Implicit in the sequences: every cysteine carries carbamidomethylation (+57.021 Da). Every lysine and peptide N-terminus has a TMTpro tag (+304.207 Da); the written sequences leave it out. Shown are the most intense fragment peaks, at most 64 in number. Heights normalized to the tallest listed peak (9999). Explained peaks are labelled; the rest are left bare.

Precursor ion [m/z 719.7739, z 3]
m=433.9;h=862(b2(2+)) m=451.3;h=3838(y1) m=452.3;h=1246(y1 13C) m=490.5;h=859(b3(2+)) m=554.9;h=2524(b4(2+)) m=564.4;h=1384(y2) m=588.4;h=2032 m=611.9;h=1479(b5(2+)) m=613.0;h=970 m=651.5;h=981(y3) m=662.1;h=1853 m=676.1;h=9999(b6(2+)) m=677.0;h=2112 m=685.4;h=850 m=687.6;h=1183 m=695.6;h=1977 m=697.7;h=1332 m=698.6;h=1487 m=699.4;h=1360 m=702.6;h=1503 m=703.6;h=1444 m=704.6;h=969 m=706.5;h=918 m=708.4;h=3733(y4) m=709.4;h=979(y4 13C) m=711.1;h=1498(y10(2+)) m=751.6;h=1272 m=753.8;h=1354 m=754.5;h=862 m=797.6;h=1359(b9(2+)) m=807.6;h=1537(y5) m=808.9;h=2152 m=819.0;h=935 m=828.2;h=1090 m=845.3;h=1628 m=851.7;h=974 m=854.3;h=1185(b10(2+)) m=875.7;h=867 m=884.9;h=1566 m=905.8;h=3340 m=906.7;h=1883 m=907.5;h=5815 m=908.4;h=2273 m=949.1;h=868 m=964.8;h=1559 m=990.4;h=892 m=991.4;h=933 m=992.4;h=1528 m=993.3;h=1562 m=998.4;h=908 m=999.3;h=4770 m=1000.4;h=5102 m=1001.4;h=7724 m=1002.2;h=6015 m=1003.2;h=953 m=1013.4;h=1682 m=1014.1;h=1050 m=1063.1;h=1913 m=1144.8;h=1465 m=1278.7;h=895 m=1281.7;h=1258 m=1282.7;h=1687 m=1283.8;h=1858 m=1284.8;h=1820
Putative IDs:
1. KELENQVGSLK - firm, 99%
PTMs: only the fixed ones
Calculated monoisotopic mass: 2156.2987 Da
Explained intensity: 27%
Backbone bonds with an ion: 10 of 10
Precursor neutral mass: 2156.300 Da

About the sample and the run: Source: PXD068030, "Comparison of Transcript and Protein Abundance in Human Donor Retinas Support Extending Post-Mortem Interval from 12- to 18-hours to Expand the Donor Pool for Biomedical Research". Sampled organism(s): Homo sapiens. Conditions of this sample: material: retina (macular punch inferior to fovea); mixed in multiplex: post-mortem interval 12 h and 18 h, 7 donors; fraction: high pH fraction 27% acetonitrile. Proteolysis was carried out with trypsin. These are CID spectra acquired on Orbitrap Eclipse. Fragment tolerance: 0.5 m/z.